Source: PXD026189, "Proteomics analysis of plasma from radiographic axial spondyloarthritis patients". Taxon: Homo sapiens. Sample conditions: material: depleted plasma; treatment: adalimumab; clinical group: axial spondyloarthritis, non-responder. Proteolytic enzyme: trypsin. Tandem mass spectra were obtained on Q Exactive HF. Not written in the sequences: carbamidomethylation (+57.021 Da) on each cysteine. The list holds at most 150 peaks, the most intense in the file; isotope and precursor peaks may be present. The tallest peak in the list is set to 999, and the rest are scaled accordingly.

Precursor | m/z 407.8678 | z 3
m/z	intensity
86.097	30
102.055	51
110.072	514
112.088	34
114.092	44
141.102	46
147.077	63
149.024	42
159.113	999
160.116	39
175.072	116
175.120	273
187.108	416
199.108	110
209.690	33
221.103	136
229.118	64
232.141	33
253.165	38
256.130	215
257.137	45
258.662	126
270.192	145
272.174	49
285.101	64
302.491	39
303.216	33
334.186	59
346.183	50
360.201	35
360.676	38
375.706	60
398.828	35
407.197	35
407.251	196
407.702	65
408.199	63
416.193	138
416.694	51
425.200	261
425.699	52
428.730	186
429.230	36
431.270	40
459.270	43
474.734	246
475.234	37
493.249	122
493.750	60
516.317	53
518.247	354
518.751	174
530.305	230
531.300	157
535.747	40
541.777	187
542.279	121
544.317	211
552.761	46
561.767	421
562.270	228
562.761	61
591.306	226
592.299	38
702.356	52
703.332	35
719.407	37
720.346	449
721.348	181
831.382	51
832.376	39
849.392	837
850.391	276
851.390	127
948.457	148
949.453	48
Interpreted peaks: y1 +R (175.120), y2 +K (303.216), y3 +Q (431.270), y4 +C (591.306), y5 +E (720.346), y5²⁺ (360.676), y6 +E (849.392), y6²⁺ (425.200), y7 +V (948.457), y7²⁺ (474.734), y8²⁺ +S (518.247), y9²⁺ +S (561.767), b2 +VS (187.108), y6-H2O (831.382), y6-H2O²⁺ (416.193), y9-H2O²⁺ (552.761), b3-H2O (256.130), a2 (159.113), internal SS-CO (147.077), internal SS (175.072), internal VE (229.118), immonium E (102.055), immonium R-NH3 (112.088), a2 isotope (160.116), y6-H2O²⁺ isotope (416.694), y6²⁺ isotope (425.699), y7²⁺ isotope (475.234), y8²⁺ isotope (518.751), y9²⁺ isotope (562.270), y5 isotope (721.348), y6 isotope (850.391), y6 2nd isotope (851.390), y7 isotope (949.453)
Peptide candidates:
1. VSSVEECQKR 0.99
Mods: only the fixed ones | Explained intensity: 64% | Backbone bonds with an ion: 9 of 9 | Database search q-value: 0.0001 | Protein: Plasma kallikrein (KLKB1, P03952) | Protein positions: 131-140 | Protein's organism: Homo sapiens